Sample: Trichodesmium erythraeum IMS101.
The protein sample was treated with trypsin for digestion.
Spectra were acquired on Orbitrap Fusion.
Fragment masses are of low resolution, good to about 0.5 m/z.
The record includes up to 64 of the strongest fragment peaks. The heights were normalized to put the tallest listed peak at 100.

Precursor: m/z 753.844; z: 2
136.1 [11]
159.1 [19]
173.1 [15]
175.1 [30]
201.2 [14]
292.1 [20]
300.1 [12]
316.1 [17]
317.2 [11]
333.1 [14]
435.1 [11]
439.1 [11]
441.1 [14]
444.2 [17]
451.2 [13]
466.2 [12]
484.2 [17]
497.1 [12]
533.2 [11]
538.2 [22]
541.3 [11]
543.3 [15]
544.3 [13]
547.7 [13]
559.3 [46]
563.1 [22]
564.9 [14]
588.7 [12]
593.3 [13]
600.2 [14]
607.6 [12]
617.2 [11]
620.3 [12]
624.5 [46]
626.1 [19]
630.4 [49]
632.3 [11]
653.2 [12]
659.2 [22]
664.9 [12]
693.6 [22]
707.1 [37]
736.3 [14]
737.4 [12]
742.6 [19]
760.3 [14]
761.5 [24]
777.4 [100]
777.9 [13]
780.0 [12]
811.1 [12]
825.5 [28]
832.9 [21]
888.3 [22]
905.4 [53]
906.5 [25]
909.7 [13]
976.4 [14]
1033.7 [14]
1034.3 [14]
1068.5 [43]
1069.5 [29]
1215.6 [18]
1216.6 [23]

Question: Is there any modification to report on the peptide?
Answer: Yes. Present: oxidation on M3.

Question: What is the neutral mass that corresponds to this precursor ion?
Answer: (m/z − 1.00728) × 2 = 1505.673 Da.

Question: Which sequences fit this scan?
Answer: SGM(+15.99)FYQFAGQQAR
Reliability: 99%

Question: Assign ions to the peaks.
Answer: y1 (175.1) | y5 (559.3) | y6 (630.4) | y7 (777.4) | y8 (905.4) | y9 (1068.5) | y10 (1215.6) | b3 (292.1) | b4 (439.1) | y4-H2O (484.2) | y5-H2O (541.3) | y7-NH3 (760.3) | immonium Y (136.1) | y8 isotope (906.5) | y9 isotope (1069.5)

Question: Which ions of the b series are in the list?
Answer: b3 and b4.

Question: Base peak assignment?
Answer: The peak at m/z 777.4 comes from y7, that is, the last 7 residues (FAGQQAR), charge 1+.